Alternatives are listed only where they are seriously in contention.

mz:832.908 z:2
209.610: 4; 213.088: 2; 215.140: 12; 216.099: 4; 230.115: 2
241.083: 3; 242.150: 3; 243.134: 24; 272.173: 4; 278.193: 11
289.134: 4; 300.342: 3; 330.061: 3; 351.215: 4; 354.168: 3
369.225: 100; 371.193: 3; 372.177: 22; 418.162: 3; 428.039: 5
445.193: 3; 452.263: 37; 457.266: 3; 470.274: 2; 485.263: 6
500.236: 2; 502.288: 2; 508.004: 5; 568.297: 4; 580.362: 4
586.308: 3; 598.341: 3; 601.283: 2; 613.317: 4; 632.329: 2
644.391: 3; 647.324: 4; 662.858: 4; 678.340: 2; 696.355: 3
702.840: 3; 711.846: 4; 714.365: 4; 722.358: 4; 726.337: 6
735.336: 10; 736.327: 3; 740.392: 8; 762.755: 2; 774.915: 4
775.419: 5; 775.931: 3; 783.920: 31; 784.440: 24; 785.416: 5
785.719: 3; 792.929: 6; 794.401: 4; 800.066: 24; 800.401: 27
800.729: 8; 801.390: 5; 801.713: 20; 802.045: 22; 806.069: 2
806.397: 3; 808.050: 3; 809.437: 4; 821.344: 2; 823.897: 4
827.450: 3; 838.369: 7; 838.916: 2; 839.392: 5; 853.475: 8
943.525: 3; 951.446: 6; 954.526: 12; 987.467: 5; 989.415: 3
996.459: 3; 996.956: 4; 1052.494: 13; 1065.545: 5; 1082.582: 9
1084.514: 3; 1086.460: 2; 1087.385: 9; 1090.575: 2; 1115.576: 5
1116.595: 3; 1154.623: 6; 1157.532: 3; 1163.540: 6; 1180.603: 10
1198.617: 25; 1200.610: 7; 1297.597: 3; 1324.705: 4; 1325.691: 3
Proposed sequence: LEELQTLC(+57.02)KT(+79.97)PPR (99%)
Mods: carbamidomethylation on C8 and phosphorylation on T10
Organism: Homo sapiens
Residues the ladder does not order: L1-E2, P12-R13
Interpreted peaks: 215.140 = a2, 230.115 = int QT, 242.150 = int LQ, 243.134 = b2, 272.173 = y2, 289.134 = int C(+57.02)K, 351.215 = y3-H2O, 354.168 = b3-H2O, 369.225 = y3, 371.193 = int ELQ, 372.177 = b3, 452.263 = y4-H3PO4, 457.266 = a4, 485.263 = b4, 500.236 = int EELQ, 580.362 = y5-H3PO4, 598.341 = y10-H3PO4^2+, 613.317 = b5, 647.324 = y10^2+, 662.858 = y11-H3PO4^2+, 678.340 = y5, 696.355 = b6-H2O, 702.840 = y11-H2O^2+, 711.846 = y11^2+, 714.365 = b6, 740.392 = y6-H3PO4, 783.920 = precursor-H3PO4^2+, 809.437 = b7-H2O, 821.344 = y6-NH3, 823.897 = precursor-H2O^2+, 827.450 = b7, 838.369 = y6, 853.475 = y7-H3PO4, 951.446 = y7, 954.526 = y8-H3PO4, 987.467 = b8, 1052.494 = y8, 1082.582 = y9-H3PO4, 1115.576 = b9, 1163.540 = y9-NH3, 1198.617 = b10-H3PO4, 1324.705 = y11-H3PO4

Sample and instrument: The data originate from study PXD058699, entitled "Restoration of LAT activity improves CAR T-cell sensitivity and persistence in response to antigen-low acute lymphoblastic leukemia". Source organism: Homo sapiens. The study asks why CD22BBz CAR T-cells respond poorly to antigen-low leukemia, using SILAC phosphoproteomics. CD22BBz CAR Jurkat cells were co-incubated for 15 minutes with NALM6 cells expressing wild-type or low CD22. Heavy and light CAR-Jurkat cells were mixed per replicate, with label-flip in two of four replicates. The sample: strain: Jurkat (CD22BBz CAR clone) co-incubated with NALM6; material: cells; time: 15 min co-incubation; extract: phosphopeptides (TiO2 and Fe-NTA enrichment); fraction: high pH fraction 11. Cleaved with trypsin. The peptide ions were fragmented by HCD; the mass spectrometer was Q Exactive HF-X.